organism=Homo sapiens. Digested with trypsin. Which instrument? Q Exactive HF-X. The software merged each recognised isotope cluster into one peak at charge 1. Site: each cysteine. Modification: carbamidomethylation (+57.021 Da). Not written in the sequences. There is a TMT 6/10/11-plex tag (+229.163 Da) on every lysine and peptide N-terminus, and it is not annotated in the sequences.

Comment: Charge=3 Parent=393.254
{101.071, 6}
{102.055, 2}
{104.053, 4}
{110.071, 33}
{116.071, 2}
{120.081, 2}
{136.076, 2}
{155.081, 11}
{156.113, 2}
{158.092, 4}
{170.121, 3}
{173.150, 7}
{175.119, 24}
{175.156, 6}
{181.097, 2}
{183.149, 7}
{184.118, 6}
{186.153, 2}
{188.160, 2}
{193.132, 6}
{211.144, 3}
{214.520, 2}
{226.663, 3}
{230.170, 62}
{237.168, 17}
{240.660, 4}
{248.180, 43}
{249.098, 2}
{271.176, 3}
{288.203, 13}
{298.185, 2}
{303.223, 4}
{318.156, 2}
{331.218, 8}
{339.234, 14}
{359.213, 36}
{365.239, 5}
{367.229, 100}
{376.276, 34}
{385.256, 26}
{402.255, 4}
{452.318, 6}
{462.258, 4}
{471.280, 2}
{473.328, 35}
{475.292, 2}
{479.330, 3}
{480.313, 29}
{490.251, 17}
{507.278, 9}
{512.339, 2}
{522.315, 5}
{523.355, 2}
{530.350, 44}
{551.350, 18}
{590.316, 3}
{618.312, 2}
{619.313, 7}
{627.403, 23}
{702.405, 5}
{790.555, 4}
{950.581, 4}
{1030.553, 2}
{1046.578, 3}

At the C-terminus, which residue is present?
Lysine, symbol K.

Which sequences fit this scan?
HIAPGPK
Certainty: near certain

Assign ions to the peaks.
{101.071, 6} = unknown
{102.055, 2} = unknown
{104.053, 4} = unknown
{110.071, 33} = immonium H
{116.071, 2} = unknown
{120.081, 2} = unknown
{136.076, 2} = unknown
{155.081, 11} = internal PG
{156.113, 2} = unknown
{158.092, 4} = unknown
{170.121, 3} = unknown
{173.150, 7} = unknown
{175.119, 24} = unknown
{175.156, 6} = unknown
{181.097, 2} = unknown
{183.149, 7} = unknown
{184.118, 6} = b1++
{186.153, 2} = unknown
{188.160, 2} = unknown
{193.132, 6} = unknown
{211.144, 3} = unknown
{214.520, 2} = unknown
{226.663, 3} = unknown
{230.170, 62} = cleaved tag
{237.168, 17} = y2++
{240.660, 4} = b2++
{248.180, 43} = unknown
{249.098, 2} = unknown
{271.176, 3} = unknown
{288.203, 13} = unknown
{298.185, 2} = unknown
{303.223, 4} = unknown
{318.156, 2} = unknown
{331.218, 8} = unknown
{339.234, 14} = a1
{359.213, 36} = unknown
{365.239, 5} = unknown
{367.229, 100} = b1
{376.276, 34} = y1
{385.256, 26} = unknown
{402.255, 4} = unknown
{452.318, 6} = a2
{462.258, 4} = unknown
{471.280, 2} = unknown
{473.328, 35} = y2
{475.292, 2} = unknown
{479.330, 3} = unknown
{480.313, 29} = b2
{490.251, 17} = unknown
{507.278, 9} = unknown
{512.339, 2} = y3-H2O
{522.315, 5} = unknown
{523.355, 2} = a3
{530.350, 44} = y3
{551.350, 18} = b3
{590.316, 3} = unknown
{618.312, 2} = unknown
{619.313, 7} = unknown
{627.403, 23} = y4
{702.405, 5} = unknown
{790.555, 4} = unknown
{950.581, 4} = unknown
{1030.553, 2} = unknown
{1046.578, 3} = unknown

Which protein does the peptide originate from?
Synemin (SYNM, O15061), residues 1450 to 1456.

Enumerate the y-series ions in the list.
y1, y2, y3 and y4.